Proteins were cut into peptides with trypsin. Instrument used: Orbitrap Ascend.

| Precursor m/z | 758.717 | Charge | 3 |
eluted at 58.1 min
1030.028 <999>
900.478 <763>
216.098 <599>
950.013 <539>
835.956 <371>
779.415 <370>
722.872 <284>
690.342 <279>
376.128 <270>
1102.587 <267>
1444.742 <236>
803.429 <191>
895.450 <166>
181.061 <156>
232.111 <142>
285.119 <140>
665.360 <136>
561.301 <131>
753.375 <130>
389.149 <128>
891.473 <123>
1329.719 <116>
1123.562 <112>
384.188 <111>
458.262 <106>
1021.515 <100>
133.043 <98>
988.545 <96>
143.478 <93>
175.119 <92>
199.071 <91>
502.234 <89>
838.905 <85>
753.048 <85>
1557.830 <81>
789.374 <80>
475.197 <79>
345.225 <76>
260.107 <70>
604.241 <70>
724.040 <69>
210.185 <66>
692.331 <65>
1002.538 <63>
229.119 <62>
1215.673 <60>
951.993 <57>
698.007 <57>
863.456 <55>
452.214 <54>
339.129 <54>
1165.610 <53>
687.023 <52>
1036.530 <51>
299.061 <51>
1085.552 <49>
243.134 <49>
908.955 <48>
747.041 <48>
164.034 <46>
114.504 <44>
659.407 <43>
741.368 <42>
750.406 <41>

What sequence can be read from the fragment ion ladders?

Precursor neutral mass is 2273.129 Da (m/z 758.717, charge state 3+).

The y series goes from the C-terminus, and its starting value is water plus a proton (19.018):
y1 175.119: +156.101 = R
y3 345.225: +170.106 = possibly A + V, or G + L/I (order not shown)
y5 561.301: +216.076 = possibly D + T, or E + S (order not shown)
y6 690.342: +129.041 = E
y7 803.429: +113.087 = L/I
y8 988.545: +185.116 = K(+57.02)
y9 1102.587: +114.042 = N
y10 1215.673: +113.086 = L/I
y11 1329.719: +114.046 = N
y12 1444.742: +115.023 = D
y13 1557.830: +113.088 = L/I
How far from the last y ion to MH+? 716.31 = residues not identified by this step

The b ions, taken from the N-terminus, build up from a proton (1.007):
b2 216.098: +215.091 = possibly N + T, or Q + S (order not shown)
b3 376.128: +160.030 = C(+57.02)
b4 475.197: +99.069 = V
b5 604.241: +129.044 = E

Across the two ladders, b 604.241 to the complement of y 1557.830: 113.07 = L/I

Together the steps give <gap 215.091>C[Carbamidomethyl]VELLDNLNK[Carbamidomethyl]LE<gap 216.076><gap 170.106>R, with each open stretch written as its mass. Mass does not tell L from I, so L stands for either.

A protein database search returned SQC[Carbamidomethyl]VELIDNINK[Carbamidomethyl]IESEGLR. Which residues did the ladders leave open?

The gap of 215.091 is SQ, calculated 215.091.
The gap of 216.076 is SE, calculated 216.075.
The gap of 170.106 is GL, calculated 170.106.
Total: 2273.132 Da calculated, 2273.129 Da from the precursor.

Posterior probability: 90%
Matched peaks:
133.043	imm. C(cam)
175.119	y1
199.071	b2-NH3
216.098	b2
229.119	VE internal
232.111	C[Carbamidomethyl]V-CO internal
243.134	EL internal
260.107	C[Carbamidomethyl]V internal
345.225	y3
376.128	b3
389.149	C[Carbamidomethyl]VE internal
475.197	b4
502.234	C[Carbamidomethyl]VEL internal
561.301	y5
604.241	b5
665.360	y11 2+
687.023	y17 3+
690.342	y6
722.872	y12 2+
753.048	precursor-NH3 3+
779.415	y13 2+
803.429	y7
835.956	y14 2+
891.473	y15-H2O 2+
900.478	y15 2+
950.013	y16 2+
988.545	y8
1021.515	y17-NH3 2+
1030.028	y17 2+
1085.552	y9-NH3
1102.587	y9
1215.673	y10
1329.719	y11
1444.742	y12
1557.830	y13